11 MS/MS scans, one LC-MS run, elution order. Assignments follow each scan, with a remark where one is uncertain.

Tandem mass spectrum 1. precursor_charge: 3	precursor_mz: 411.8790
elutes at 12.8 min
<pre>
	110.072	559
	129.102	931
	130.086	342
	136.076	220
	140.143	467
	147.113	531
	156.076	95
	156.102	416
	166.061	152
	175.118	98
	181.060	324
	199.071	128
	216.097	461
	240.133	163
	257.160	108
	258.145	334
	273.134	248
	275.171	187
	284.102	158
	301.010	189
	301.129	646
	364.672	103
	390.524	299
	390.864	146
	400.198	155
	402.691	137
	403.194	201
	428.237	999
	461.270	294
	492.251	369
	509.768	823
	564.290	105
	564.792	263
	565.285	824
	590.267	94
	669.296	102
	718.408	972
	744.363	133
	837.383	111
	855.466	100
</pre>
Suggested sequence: SQYHGK(lac)SVQK
Confidence: 85%
Calculated mass: 1232.6149 Da; Bonds covered: 6 of 9; Observed mass: 1232.615 Da
Interpreted peaks: immonium H = 110.072, y1-H2O = 129.102, y1-NH3 = 130.086, immonium Y = 136.076, y1 = 147.113, b2-NH3 = 199.071, b2 = 216.097, y2-H2O = 257.160, y2-NH3 = 258.145, internal YH-CO = 273.134, y2 = 275.171, internal YH = 301.129, y7++ = 428.237, y4 = 461.270, y8++ = 509.768, y9-H2O++ = 564.792, y9-NH3++ = 565.285, y6 = 718.408, y7 = 855.466

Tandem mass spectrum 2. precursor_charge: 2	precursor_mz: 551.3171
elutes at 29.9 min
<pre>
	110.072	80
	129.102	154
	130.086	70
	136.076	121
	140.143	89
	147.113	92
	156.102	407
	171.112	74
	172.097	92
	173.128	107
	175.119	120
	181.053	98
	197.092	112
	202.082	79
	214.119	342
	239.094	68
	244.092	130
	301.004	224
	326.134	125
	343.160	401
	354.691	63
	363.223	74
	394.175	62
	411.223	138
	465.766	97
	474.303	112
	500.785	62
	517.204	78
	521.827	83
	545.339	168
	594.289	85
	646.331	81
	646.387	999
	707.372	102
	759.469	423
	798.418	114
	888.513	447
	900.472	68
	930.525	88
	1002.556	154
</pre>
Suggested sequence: VNEITAK(lac)VR
Confidence: 90%
Calculated mass: 1100.6190 Da; Bonds covered: 7 of 8; Observed mass: 1100.620 Da
Interpreted peaks: y1 = 175.119, b2-NH3 = 197.092, b2 = 214.119, internal NE = 244.092, b3-NH3 = 326.134, b3 = 343.160, y3 = 474.303, y4 = 545.339, y5 = 646.387, y6 = 759.469, y7 = 888.513, y8 = 1002.556

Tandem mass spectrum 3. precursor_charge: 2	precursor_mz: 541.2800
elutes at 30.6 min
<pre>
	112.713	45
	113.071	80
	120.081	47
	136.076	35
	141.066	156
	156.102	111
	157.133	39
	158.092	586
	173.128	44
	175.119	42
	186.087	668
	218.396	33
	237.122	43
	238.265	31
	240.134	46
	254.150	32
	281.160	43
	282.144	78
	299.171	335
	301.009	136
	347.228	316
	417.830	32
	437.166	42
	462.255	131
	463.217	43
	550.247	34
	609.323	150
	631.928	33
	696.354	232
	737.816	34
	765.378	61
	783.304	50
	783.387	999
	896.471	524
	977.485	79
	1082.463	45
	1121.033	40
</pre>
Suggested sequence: NAISSFDK(lac)K
Confidence: 50%
Lower-ranked matches: NAISSFDKK(lac) (prob. 40%)
Too few site-determining ions to place the modification firmly.
Observed mass: 1080.545 Da
Interpreted peaks under the best match: immonium F = 120.081, a2 = 158.092, b2 = 186.087, b3-H2O = 281.160, b3-NH3 = 282.144, b3 = 299.171, y2 = 347.228, internal SSFD = 437.166, y3 = 462.255, internal FDK(lac) = 463.217, internal SFDK(lac) = 550.247, y4 = 609.323, y5 = 696.354, y6-H2O = 765.378, y6 = 783.387, y7 = 896.471

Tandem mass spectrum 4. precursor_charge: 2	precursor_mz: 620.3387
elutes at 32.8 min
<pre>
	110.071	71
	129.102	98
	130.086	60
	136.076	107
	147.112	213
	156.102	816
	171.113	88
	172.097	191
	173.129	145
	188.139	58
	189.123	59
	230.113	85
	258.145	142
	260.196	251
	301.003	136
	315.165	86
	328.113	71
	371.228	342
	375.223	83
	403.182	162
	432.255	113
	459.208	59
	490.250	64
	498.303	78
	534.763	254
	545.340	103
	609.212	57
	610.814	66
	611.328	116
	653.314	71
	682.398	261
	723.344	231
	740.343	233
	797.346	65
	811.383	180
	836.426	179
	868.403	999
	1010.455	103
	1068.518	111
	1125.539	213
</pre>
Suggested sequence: EDTLVHIGK(lac)R
Confidence: 40%
Observed mass: 1238.663 Da
Interpreted peaks: immonium H = 110.071, b3-H2O = 328.113, y3 = 432.255, b4 = 459.208, y8++ = 498.303, y4 = 545.340, precursor-H2O++ = 611.328, y5 = 682.398

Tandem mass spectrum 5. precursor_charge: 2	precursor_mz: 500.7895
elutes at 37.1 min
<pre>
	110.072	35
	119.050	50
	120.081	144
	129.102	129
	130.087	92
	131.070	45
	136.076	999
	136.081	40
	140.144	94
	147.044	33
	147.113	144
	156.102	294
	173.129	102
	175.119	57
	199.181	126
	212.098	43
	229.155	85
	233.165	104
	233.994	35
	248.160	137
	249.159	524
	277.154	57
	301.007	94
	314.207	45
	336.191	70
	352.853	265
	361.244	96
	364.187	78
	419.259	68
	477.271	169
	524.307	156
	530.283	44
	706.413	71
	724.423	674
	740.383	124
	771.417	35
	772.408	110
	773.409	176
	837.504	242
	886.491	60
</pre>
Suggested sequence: YLK(lac)YLTK
Confidence: 90%
Calculated mass: 999.5641 Da; Bonds covered: 6 of 6; Observed mass: 999.564 Da
Interpreted peaks: y1-H2O = 129.102, y1-NH3 = 130.087, immonium Y = 136.076, y1 = 147.113, y2 = 248.160, a2 = 249.159, b2 = 277.154, internal LK(lac) = 314.207, internal K(lac)Y-CO = 336.191, y3 = 361.244, internal K(lac)Y = 364.187, y6++ = 419.259, b3 = 477.271, y4 = 524.307, y5-H2O = 706.413, y5 = 724.423, y6 = 837.504

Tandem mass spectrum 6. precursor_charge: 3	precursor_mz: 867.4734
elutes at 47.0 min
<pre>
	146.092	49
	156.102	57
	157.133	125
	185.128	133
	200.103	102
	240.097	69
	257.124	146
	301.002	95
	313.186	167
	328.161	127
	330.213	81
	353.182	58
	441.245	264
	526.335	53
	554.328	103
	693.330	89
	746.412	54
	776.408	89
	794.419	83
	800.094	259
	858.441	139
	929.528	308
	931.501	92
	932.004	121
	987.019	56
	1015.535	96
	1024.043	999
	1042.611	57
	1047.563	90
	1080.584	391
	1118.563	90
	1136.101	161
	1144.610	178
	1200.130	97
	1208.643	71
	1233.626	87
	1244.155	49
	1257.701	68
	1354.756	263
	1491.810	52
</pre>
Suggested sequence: IAQQIGQELQHPSQIPEK(lac)ATLAK
Confidence: 70%
Lower-ranked matches: IAQQIGQELQHPSQIPEKATLAK(lac) (prob. 5%)
Too few site-determining ions to place the modification firmly.
Observed mass: 2599.398 Da
Interpreted peaks under the best match: a2 = 157.133, b2 = 185.128, internal AQ = 200.103, internal QQ = 257.124, b3 = 313.186, internal AQQ = 328.161, b4 = 441.245, a5 = 526.335, b5 = 554.328, y13++ = 746.412, y8 = 929.528, y16++ = 931.501, y16++ M+1 = 932.004, y17-NH3++ = 987.019, y18-NH3++ = 1015.535, y18++ = 1024.043, y9 = 1042.611, y19++ = 1080.584, y20-NH3++ = 1136.101, y20++ = 1144.610, y21-NH3++ = 1200.130, y21++ = 1208.643, y22++ = 1244.155, y11 = 1257.701, y12 = 1354.756, y13 = 1491.810

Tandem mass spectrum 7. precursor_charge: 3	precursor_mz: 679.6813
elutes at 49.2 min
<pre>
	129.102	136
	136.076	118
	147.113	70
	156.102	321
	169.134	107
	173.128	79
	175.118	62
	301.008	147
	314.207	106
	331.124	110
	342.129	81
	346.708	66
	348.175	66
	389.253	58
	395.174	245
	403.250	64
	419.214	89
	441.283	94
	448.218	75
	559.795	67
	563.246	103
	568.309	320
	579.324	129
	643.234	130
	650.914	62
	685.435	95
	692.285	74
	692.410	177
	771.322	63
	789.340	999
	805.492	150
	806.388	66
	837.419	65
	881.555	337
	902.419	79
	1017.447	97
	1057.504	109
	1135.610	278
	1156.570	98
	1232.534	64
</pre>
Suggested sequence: LK(lac)QHLLSQDLPEDWDK
Confidence: 90%
Calculated mass: 2036.0215 Da; Bonds covered: 11 of 15; Observed mass: 2036.022 Da
Interpreted peaks: y1-H2O = 129.102, y1 = 147.113, b2 = 314.207, internal SQD = 331.124, internal PED = 342.129, b5++ = 346.708, y6++ = 395.174, b6++ = 403.250, y3 = 448.218, b9-NH3++ = 559.795, y4 = 563.246, b9++ = 568.309, b4 = 579.324, internal PEDWD = 643.234, y5 = 692.285, b5 = 692.410, y6-H2O = 771.322, y6 = 789.340, b6 = 805.492, y7 = 902.419, y8 = 1017.447, b9 = 1135.610, y10 = 1232.534

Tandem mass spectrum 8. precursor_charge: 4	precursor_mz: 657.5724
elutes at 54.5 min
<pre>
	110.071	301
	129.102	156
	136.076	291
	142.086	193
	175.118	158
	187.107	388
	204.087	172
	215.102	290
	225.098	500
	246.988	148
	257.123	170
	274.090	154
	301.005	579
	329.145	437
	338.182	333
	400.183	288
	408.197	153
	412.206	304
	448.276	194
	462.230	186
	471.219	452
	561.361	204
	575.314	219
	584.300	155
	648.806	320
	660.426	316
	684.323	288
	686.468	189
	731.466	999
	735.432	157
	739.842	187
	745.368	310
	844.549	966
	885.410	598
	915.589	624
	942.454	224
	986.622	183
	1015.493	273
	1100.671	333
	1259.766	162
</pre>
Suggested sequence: SHLLMFLSK(lac)EAGHFDQHLESAR at M+2
Confidence: 40%
Observed mass: 2626.260 Da (M+2 peak)
Interpreted peaks: immonium H = 110.071, y1 = 175.118, b2 = 225.098, b3 = 338.182, y7-NH3++ = 412.206, y4 = 462.230, y5 = 575.314, y11++ = 648.806, y12++ = 684.323, y13-H2O++ = 739.842

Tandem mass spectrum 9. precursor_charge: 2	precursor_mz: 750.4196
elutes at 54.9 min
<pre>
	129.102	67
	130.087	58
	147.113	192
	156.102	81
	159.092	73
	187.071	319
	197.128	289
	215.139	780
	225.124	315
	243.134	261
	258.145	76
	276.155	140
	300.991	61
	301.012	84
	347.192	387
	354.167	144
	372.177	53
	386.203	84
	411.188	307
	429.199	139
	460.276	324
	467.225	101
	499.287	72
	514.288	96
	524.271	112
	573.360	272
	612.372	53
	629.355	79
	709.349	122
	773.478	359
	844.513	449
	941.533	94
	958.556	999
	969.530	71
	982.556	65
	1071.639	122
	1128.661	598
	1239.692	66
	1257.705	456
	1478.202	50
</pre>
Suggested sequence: ELEGLNAK(lac)LLAEK
Confidence: 90%
Calculated mass: 1498.8243 Da; Bonds covered: 11 of 12; Observed mass: 1498.825 Da
Interpreted peaks: y1-H2O = 129.102, y1-NH3 = 130.087, y1 = 147.113, internal EG = 187.071, a2 = 215.139, b2-H2O = 225.124, b2 = 243.134, y2-H2O = 258.145, y2 = 276.155, y3 = 347.192, b3-H2O = 354.167, b3 = 372.177, internal NAK(lac) = 386.203, b4-H2O = 411.188, b4 = 429.199, y4 = 460.276, internal LNAK(lac) = 499.287, b5-H2O = 524.271, y5 = 573.360, y11++ = 629.355, b7-H2O = 709.349, y6 = 773.478, y7 = 844.513, y8-NH3 = 941.533, y8 = 958.556, y9 = 1071.639, y10 = 1128.661, y11-H2O = 1239.692, y11 = 1257.705

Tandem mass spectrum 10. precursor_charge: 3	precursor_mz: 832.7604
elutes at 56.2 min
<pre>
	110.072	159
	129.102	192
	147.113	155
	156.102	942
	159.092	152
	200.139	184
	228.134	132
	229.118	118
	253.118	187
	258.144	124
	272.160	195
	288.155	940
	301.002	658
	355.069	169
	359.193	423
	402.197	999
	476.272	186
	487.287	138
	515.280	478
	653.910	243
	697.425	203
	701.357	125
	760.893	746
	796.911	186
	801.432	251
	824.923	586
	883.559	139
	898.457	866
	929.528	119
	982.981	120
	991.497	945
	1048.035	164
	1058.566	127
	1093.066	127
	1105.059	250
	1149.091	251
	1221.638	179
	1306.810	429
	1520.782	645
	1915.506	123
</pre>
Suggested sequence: SK(lac)NIWFGAPTTYEKPLDTVEK
Confidence: 90%
Calculated mass: 2495.2584 Da; Bonds covered: 12 of 20; Observed mass: 2495.259 Da
Interpreted peaks: y1-H2O = 129.102, y1 = 147.113, immonium W = 159.092, internal NI-CO = 200.139, internal NI = 228.134, internal LD = 229.118, b4++ = 258.144, b2 = 288.155, b3 = 402.197, y4 = 476.272, a4 = 487.287, b4 = 515.280, b5 = 701.357, y13++ = 760.893, y7 = 801.432, y15++ = 824.923, y16++ = 898.457, y8 = 929.528, y17-NH3++ = 982.981, y17++ = 991.497, y18++ = 1048.035, y9 = 1058.566, y19++ = 1105.059, y10 = 1221.638, y13 = 1520.782

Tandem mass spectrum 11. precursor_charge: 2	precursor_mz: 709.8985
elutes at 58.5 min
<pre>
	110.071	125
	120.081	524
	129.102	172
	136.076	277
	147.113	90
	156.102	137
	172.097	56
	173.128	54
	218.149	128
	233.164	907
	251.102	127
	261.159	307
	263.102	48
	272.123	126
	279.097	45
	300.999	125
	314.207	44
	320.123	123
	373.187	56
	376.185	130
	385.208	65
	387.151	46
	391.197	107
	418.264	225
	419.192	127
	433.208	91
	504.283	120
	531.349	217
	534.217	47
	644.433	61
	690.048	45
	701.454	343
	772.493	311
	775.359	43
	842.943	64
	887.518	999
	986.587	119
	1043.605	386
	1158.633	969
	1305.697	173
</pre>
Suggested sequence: IFDGVDAGILK(lac)AK
Confidence: 90%
Calculated mass: 1417.7817 Da; Bonds covered: 12 of 12; Observed mass: 1417.782 Da
Interpreted peaks: immonium F = 120.081, y1-H2O = 129.102, y1 = 147.113, y2 = 218.149, a2 = 233.164, b2 = 261.159, internal FD = 263.102, internal DGV = 272.123, internal LK(lac) = 314.207, internal FDG = 320.123, b3 = 376.185, internal DGVD = 387.151, y3 = 418.264, internal FDGV = 419.192, b4 = 433.208, y4 = 531.349, y5 = 644.433, y6 = 701.454, y7 = 772.493, b8 = 775.359, y8 = 887.518, y9 = 986.587, y10 = 1043.605, y11 = 1158.633, y12 = 1305.697

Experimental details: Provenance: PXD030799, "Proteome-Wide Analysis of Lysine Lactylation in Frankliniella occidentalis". The sample is from Frankliniella sp. BIOUG14947-G11. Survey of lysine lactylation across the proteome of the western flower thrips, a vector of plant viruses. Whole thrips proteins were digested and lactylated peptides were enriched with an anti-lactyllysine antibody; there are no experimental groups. Whole thrips ground in liquid nitrogen, urea lysis, TCA precipitation, trypsin digestion, anti-L-lactyllysine antibody immunoaffinity enrichment; nanoLC reversed-phase C18, 60 min gradient, Orbitrap data-dependent MS/MS (HCD). Sample conditions: material: whole insect; extract: anti-lactyllysine immunoaffinity enrichment. Digested with trypsin. The measurements used Q Exactive HF as the mass spectrometer and HCD for fragmentation.